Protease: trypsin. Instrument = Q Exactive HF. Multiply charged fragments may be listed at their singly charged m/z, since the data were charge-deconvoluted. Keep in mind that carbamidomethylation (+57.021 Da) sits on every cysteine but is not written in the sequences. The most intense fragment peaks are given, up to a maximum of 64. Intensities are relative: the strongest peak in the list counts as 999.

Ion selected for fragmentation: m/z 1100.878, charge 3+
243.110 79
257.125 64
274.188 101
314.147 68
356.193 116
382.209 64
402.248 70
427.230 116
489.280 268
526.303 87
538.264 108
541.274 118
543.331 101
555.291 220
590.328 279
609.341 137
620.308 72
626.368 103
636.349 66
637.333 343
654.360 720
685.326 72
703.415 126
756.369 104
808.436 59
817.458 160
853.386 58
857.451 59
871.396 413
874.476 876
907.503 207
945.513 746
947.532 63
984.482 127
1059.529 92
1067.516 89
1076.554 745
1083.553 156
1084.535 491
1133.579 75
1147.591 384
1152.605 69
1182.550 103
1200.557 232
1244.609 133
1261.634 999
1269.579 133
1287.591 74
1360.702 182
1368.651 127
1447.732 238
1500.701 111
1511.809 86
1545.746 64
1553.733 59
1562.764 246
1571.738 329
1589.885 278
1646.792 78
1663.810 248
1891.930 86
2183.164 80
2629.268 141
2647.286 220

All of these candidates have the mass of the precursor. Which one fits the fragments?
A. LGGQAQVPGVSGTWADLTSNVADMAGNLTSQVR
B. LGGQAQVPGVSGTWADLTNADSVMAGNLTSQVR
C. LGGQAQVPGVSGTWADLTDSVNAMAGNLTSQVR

C.

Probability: 0.99
Fragment matches:
243.110  internal GGQ
257.125  internal GQA
274.188  y(2)
314.147  internal GGQA
356.193  b(4)
382.209  internal QVPG
402.248  y(3)
427.230  b(5)
489.280  y(4)
538.264  b(6)-NH3
555.291  b(6)
590.328  y(5)
626.368  a(7)
636.349  b(7)-H2O
637.333  b(7)-NH3
654.360  b(7)
703.415  y(6)
808.436  b(9)
817.458  y(7)
857.451  y(8)-NH3
874.476  y(8)
907.503  b(10)
945.513  y(9)
1059.529  y(10)-NH3
1076.554  y(10)
1147.591  y(11)
1152.605  b(13)
1244.609  y(12)-NH3
1261.634  y(12)
1360.702  y(13)
1447.732  y(14)
1545.746  y(15)-NH3
1562.764  y(15)
1646.792  y(16)-NH3
1663.810  y(16)
1891.930  y(18)
2629.268  y(26)-H2O
2647.286  y(26)